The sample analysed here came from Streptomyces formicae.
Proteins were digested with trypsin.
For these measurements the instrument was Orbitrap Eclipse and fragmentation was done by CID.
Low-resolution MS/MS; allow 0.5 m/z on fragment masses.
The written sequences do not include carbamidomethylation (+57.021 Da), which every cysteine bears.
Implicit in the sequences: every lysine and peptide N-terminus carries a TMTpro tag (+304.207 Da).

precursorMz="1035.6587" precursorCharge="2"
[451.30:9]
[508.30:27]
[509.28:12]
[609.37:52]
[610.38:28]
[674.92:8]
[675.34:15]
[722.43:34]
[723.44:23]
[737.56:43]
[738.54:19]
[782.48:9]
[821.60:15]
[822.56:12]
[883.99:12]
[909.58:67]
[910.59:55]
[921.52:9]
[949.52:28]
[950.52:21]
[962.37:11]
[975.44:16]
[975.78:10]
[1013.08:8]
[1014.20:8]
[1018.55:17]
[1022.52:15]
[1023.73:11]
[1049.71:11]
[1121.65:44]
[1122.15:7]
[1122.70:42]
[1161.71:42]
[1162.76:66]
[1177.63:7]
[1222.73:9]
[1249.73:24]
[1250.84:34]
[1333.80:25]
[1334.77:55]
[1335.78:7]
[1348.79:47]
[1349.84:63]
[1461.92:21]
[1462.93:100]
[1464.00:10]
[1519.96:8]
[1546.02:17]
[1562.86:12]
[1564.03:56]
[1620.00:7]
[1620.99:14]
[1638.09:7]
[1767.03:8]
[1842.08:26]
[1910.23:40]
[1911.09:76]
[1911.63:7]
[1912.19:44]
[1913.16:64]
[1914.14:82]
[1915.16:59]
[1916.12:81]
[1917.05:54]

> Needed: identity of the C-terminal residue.
Lysine, i.e. K.

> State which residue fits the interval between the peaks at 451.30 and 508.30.
Gap: 57.00 | Match: glycine (G) | Residue mass: 57.02

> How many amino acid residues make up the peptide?
A total of 11 residues.

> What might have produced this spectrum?
KGDLVQVITGK
Estimated confidence: very strong, 99%

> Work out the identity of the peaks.
451.30 is y1, 508.30 is y2, 509.28 is y2+i, 609.37 is y3, 610.38 is y3+i, 674.92 is b7²⁺, 722.43 is y4, 737.56 is b1, 738.54 is b1+i, 821.60 is y5, 909.58 is b3, 949.52 is y6, 950.52 is y6+i, 1022.52 is b4, 1121.65 is b5, 1161.71 is y8, 1249.73 is b6, 1333.80 is y10, 1348.79 is b7, 1461.92 is b8, 1562.86 is b9, 1620.00 is b10